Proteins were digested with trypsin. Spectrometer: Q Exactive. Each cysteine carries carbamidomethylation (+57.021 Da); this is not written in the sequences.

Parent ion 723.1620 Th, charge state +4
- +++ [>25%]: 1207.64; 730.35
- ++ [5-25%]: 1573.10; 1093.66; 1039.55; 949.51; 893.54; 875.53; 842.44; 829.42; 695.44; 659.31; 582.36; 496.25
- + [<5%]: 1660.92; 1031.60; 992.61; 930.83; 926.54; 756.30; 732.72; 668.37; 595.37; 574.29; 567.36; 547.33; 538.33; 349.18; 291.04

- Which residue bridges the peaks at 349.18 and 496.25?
  Measured gap 147.07 versus residue mass 147.07: a match to phenylalanine (F).

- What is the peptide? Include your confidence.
  KPVASVLPTVTIANYKPAPLVAYFSSR
Match confidence: 99%

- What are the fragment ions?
  349.18 → y3
496.25 → y4
538.33 → b11-H2O(2+)
547.33 → b11(2+)
582.36 → b6
659.31 → y5
668.37 → y12(2+)
695.44 → b7
730.35 → y6
829.42 → y7
842.44 → y15(2+)
875.53 → b9-H2O
893.54 → b9
949.51 → y17(2+)
992.61 → b10
1039.55 → y9
1093.66 → b11
1207.64 → y11